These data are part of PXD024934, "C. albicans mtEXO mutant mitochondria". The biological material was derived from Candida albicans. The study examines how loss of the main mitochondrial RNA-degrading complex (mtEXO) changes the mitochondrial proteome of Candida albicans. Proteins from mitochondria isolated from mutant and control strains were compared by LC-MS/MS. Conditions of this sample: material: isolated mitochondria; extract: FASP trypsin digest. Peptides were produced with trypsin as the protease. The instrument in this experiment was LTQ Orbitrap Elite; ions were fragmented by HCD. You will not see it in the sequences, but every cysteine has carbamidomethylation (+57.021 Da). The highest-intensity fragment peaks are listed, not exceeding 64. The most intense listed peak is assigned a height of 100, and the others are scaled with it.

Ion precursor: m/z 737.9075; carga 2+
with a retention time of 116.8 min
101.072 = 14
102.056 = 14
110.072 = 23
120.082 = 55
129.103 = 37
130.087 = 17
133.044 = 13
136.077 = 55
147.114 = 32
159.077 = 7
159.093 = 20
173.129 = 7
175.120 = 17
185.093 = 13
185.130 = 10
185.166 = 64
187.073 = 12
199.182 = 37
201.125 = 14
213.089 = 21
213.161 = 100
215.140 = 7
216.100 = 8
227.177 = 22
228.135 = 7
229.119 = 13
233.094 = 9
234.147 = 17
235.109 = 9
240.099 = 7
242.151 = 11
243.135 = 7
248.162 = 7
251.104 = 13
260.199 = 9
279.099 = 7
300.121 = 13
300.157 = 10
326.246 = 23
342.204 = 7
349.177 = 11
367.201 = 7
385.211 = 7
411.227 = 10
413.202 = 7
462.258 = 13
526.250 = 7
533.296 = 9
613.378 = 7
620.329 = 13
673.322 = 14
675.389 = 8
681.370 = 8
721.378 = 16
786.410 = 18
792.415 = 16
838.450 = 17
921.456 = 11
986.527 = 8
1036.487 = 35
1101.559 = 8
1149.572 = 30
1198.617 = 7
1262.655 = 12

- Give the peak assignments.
  147.114	y1 +K
234.147	y2 +S
349.177	y3 +D
462.258	y4 +L
533.296	y5 +A
620.329	y6 +S
721.378	y7 +T
792.415	y8 +A
921.456	y9 +E
1036.487	y10 +D
1149.572	y11 +L
1262.655	y12 +I
213.161	b2 +VL
326.246	b3 +I
129.103	y1-H2O
130.087	y1-NH3
185.166	a2
300.157	ALD internal
342.204	ILD internal
102.056	E immonium

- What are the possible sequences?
  1) VLILDEATSALDSK 0.99
Looks chimeric with: YDPDSIIFDYTK [z=2] - y2 248.162, b2 279.099, y3 411.227, y4 526.250, y5 673.322, y6 786.410, y8 986.527, y9 1101.559